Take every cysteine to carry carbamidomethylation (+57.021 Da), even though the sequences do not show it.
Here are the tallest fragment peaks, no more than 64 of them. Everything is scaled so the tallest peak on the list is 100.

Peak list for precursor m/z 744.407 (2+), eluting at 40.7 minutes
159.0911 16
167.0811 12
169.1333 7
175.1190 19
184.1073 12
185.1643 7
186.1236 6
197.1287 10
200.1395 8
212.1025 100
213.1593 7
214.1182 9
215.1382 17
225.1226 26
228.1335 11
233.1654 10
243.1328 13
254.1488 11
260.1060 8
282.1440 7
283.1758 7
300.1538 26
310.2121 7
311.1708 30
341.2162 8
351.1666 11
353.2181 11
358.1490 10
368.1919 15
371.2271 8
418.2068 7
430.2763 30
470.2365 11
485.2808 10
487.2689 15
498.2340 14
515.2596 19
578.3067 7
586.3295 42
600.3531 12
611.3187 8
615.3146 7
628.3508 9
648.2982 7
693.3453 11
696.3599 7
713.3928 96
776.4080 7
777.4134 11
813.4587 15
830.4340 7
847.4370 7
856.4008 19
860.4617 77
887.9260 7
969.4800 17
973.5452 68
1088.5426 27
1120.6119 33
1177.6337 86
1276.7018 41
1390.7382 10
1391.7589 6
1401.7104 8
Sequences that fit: {"PNVGFLFPADAIAR": 0.99}
Modifications: none | Formula: C70H106N18O18 | Calculated monoisotopic mass: 1486.7932 Da | Cleavages seen: 9 of 13 | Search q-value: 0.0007 | Observed mass: 1486.799 Da | Peptide ends: one end was not made by the enzyme | Stretches of unproven order: P8-D10, A11-A13
Peak labels: 175.1190 is y1 | 184.1073 is a2 | 186.1236 is internal NV-CO | 212.1025 is b2 | 214.1182 is internal NV | 283.1758 is a3 | 300.1538 is internal DAI | 311.1708 is b3 | 351.1666 is b4-NH3 | 368.1919 is b4 | 418.2068 is internal NVGF | 430.2763 is y4 | 487.2689 is a5 | 498.2340 is b5-NH3 | 515.2596 is b5 | 611.3187 is b6-NH3 | 696.3599 is y7-NH3 | 713.3928 is y7 | 860.4617 is y8 | 973.5452 is y9 | 1120.6119 is y10 | 1177.6337 is y11 | 1276.7018 is y12 | 1390.7382 is y13

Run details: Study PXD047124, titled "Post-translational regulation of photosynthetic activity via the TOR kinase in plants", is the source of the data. Biological source: Nicotiana benthamiana. The sample: material: leaf; treatment: AZD-8055 (TOR inhibitor); dose: 10 µM. Peptides were generated by digestion with trypsin. Precursors were fragmented using HCD; instrument: Q Exactive.